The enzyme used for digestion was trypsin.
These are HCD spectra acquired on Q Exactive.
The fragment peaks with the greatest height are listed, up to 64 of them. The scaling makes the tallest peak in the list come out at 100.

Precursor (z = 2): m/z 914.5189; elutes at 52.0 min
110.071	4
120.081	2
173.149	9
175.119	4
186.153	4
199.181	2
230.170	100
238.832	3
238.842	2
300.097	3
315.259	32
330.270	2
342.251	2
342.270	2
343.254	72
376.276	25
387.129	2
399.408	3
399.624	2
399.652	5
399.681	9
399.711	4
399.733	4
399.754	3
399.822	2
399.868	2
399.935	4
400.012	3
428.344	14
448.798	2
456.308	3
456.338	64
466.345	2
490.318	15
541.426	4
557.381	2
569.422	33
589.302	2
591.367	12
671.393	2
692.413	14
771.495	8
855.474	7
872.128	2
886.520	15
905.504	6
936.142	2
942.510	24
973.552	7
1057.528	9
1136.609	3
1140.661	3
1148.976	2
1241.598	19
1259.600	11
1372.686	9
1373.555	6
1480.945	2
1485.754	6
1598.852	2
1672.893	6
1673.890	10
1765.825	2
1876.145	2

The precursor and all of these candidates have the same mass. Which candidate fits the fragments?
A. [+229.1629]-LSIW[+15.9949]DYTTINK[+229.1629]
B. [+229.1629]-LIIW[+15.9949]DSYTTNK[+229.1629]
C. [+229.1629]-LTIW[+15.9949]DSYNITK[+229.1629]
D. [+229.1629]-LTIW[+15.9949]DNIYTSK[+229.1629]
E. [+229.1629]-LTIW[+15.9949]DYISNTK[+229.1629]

Answer: B
Matching the b and y ions to the spectrum gives 4 for A, 16 for B, 4 for C, 4 for D and 5 for E.

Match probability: 90%
Peak identities: 230.170 is tag ion; 343.254 is b1; 456.338 is b2; 569.422 is b3; 315.259 is a1; 376.276 is y1; 942.510 is y6; 1241.598 is y8-18; 490.318 is y2; 886.520 is b5; 692.413 is y4; 428.344 is a2; 591.367 is y3; 1259.600 is y8; 1372.686 is y9; 1057.528 is y7; 771.495 is b4; 973.552 is b6; 855.474 is y5; 905.504 is prec-18^2; 541.426 is a3; 1136.609 is b7